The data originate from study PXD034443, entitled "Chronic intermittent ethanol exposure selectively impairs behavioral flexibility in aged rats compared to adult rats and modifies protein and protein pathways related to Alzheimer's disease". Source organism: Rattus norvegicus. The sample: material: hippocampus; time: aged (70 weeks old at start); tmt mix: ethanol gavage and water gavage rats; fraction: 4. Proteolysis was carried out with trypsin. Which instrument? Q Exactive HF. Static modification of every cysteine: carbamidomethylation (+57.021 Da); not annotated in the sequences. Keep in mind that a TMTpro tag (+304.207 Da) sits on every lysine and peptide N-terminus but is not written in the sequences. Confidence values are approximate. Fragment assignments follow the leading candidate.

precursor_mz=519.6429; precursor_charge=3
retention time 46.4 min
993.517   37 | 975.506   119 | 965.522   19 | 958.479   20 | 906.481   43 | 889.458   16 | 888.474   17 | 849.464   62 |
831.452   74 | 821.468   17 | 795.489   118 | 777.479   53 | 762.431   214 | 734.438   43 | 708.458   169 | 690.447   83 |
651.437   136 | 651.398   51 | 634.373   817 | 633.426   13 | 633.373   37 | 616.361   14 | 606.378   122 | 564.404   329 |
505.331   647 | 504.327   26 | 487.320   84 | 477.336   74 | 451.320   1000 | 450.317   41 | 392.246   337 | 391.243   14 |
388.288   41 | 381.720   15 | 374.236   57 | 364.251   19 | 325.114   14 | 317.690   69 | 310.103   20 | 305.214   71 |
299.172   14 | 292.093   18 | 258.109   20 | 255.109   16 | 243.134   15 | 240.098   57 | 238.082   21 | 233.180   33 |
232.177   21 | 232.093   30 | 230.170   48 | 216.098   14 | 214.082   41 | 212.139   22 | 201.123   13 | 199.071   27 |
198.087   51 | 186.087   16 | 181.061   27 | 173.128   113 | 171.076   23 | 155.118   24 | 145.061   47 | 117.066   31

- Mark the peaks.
  117.066 int. SG-CO
145.061 int. SG
173.128 int. SL-CO
198.087 int. QS-H2O
201.123 int. SL
214.082 int. SGS-H2O
216.098 int. QS
232.093 int. SGS
240.098 int. EQ-H2O
243.134 int. LE
258.109 int. EQ
305.214 whole tag
364.251 a1
392.246 b1
451.320 y1
477.336 a2
487.320 b2-H2O
505.331 b2
564.404 y2
606.378 a3
616.361 b3-H2O
633.426 y3-H2O
634.373 b3
651.437 y3
690.447 y4-H2O
708.458 y4
734.438 a4
762.431 b4
777.479 y5-H2O
795.489 y5
821.468 a5
831.452 b5-H2O
849.464 b5
888.474 b6-H2O
889.458 b6-NH3
906.481 b6
965.522 a7
975.506 b7-H2O
993.517 b7

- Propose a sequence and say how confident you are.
  SLEQSGSLK
Est. probability: 0.99
Not ruled out: n/a

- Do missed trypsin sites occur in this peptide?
  There are none.

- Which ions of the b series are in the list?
  b1, b2, b3, b4, b5, b6 and b7.